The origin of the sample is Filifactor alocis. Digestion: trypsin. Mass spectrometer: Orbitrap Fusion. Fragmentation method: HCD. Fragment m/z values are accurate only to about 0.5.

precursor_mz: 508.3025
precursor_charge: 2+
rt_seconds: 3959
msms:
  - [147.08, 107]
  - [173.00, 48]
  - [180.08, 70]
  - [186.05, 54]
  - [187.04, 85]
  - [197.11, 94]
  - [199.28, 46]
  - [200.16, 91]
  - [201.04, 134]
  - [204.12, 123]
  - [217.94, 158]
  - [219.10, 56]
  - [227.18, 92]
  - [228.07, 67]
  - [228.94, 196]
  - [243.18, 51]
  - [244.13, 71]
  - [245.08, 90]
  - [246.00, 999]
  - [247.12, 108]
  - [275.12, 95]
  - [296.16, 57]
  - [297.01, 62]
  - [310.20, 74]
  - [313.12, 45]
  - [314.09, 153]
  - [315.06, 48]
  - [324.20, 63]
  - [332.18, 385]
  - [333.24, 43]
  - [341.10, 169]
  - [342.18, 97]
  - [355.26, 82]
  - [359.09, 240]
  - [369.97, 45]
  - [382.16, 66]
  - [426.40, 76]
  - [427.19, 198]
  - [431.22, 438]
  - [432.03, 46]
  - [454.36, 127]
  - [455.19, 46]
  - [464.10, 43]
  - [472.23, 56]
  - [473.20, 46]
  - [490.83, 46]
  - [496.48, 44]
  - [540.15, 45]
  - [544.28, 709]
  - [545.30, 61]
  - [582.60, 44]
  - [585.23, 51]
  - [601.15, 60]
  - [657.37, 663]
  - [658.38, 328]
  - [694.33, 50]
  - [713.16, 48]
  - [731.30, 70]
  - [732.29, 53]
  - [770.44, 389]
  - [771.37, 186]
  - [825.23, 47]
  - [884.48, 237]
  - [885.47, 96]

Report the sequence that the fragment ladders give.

From precursor m/z 508.3025 and charge 2+, the neutral mass comes to 1014.590 Da.

Start at 19.018 (water plus a proton) and follow the y series from the C-terminus:
y1 147.08: +128.06 = K/Q
y2 204.12: +57.04 = G
y3 275.12: +71.00 = A
y4 332.18: +57.06 = G
y5 431.22: +99.04 = V
y6 544.28: +113.06 = L/I
y7 657.37: +113.09 = L/I
y8 770.44: +113.07 = L/I
y9 884.48: +114.04 = N
Interval from the last y ion to the full peptide (MH+): 131.12 = M

b ladder, starting at 1.007 for a proton, read from the N-terminus:
b2 246.00: +244.99 = possibly M + N (order not shown)
b3 359.09: +113.09 = L/I
b4 472.23: +113.14 = L/I
b5 585.23: +113.00 = L/I

It matches MNILIVGAGK, which is 1014.590 Da by calculation. Caveat: nothing in these steps tells L from I or K from Q.

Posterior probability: 99%
Fragment assignments: 246.00 b2 | 544.28 y6 | 657.37 y7 | 431.22 y5 | 770.44 y8 | 332.18 y4 | 658.38 y7 13C | 359.09 b3 | 884.48 y9 | 228.94 b2-NH3 | 771.37 y8 13C | 341.10 b3-H2O | 217.94 a2 | 314.09 y4-H2O | 204.12 y2 | 147.08 y1 | 885.47 y9 13C | 275.12 y3 | 187.04 y2-NH3 | 545.30 y6 13C | 472.23 b4 | 186.05 y2-H2O | 585.23 b5 | 432.03 y5 13C